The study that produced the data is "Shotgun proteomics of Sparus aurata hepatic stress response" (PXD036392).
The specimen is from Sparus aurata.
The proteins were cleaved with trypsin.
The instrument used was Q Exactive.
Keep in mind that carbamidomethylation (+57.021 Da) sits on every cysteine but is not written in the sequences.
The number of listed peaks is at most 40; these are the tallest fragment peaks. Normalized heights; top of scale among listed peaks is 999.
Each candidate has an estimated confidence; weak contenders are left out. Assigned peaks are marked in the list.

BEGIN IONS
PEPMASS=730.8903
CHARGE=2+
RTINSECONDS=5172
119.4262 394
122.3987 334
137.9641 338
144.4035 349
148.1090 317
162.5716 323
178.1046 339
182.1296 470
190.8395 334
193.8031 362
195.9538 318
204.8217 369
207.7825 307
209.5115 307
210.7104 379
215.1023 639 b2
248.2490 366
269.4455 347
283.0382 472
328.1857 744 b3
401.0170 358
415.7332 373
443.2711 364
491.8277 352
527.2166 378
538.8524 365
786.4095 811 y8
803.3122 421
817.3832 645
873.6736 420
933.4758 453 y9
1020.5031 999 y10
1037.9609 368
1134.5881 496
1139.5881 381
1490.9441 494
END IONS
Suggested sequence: VDLLSFTGSTHVGK
How sure: 90%
Modifications: none
Matched intensity: 24%
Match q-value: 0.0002
Source protein: aldehyde dehydrogenase (NAD(+)) (ALDH7A1, A0A671URL5)
Location: 258-271